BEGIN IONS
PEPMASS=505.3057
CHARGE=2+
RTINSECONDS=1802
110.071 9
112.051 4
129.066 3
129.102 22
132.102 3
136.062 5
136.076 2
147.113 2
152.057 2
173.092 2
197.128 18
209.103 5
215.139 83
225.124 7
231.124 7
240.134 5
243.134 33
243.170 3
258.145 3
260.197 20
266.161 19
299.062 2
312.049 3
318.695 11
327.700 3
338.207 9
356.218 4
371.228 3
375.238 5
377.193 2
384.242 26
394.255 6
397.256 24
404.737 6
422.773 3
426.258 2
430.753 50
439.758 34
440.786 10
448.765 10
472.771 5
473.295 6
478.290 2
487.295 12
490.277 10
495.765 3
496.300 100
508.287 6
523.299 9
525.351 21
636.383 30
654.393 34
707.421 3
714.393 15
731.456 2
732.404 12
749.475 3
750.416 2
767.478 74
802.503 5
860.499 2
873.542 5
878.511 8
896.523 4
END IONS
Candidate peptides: {"EILEKHKL": "fairly confident"}
Modifications: none | Chemical formula: C46H80N12O13 | Mass error: +0.1 ppm | Explained intensity: 79% | Bond coverage: 7 of 7 | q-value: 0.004 | Source protein: Tetratricopeptide repeat protein 17 (TTC17, Q96AE7) | Taxon: Homo sapiens | Order not fixed by the main ion series: none
Fragment matches:
ion	m/z
prec-H2O++	496.30
a(2)	215.14
y(6)	767.48
b(7)-H2O++	430.75
b(7)++	439.76
y(5)	654.39
b(2)	243.13
y(5)-H2O	636.38
y(6)++	384.24
y(3)	397.26
y(4)	525.35
y(2)	260.20
internal KH	266.16
b(6)-H2O	732.40
y(5)-H2O++	318.70
y(7)++	440.79
internal EKHK	523.30
imm(H)	110.07
b(3)-H2O	338.21
b(7)	878.51
b(2)-H2O	225.12
internal LEKH	508.29
internal KHK	394.26
internal EK-H2O	240.13
y(6)-H2O++	375.24
b(3)	356.22
y(5)++	327.70
y(1)	132.10
internal LEK	371.23
y(2)-NH3	243.17
internal EK	258.15
b(7)-H2O	860.50
b(6)	750.42

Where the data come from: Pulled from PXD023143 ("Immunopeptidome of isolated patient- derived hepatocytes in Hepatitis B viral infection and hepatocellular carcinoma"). The sample was prepared from Homo sapiens. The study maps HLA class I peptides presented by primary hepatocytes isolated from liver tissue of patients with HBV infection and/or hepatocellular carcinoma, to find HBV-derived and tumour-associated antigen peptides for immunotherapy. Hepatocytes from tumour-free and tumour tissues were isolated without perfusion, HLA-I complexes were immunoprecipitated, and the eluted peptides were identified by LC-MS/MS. Experimental condition: extract: HLA-I bound peptides (immunoprecipitation). The peptides were measured without protease digestion. The spectra come from Orbitrap Fusion Lumos, and fragmentation was by HCD.